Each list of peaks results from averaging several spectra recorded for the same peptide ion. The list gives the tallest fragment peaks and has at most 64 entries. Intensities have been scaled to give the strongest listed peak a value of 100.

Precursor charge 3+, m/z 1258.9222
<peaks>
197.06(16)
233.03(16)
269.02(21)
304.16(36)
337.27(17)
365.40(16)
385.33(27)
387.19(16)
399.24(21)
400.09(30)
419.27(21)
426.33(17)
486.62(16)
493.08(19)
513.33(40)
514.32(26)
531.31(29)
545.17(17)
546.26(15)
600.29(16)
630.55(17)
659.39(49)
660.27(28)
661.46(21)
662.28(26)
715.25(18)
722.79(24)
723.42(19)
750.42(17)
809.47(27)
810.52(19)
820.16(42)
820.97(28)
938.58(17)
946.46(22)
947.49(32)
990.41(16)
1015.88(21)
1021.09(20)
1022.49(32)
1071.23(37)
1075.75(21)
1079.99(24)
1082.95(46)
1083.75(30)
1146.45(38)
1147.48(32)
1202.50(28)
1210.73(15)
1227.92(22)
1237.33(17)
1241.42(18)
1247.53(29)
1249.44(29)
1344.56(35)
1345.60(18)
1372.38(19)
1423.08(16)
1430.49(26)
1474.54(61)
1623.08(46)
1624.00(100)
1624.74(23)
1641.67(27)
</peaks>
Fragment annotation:
y2 304.16
b5-H2O 400.09
y3 419.27
b6-H2O 513.33
b6 531.31
a7 600.29
y6 662.28
y7 809.47
y8 946.46
y19 2+ 1022.49
y10 1146.45
y10 M+1 1147.48
y12 1344.56
y12 M+1 1345.60
y32 2+ 1623.08
Rank 1: MGGATLPAMSNSGSGNQGITATMPVVVVAEHFGADDER 90%
Modified residues: none
Matched intensity: 27%
Residues the ladder does not order: M1-L6, P7-I19, T20-V26, A29-E30, G33-D35, E37-R38

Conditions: organism=Escherichia coli. Fragment ions were generated by HCD. Fragments were measured at unit resolution, so match them within 0.5 m/z.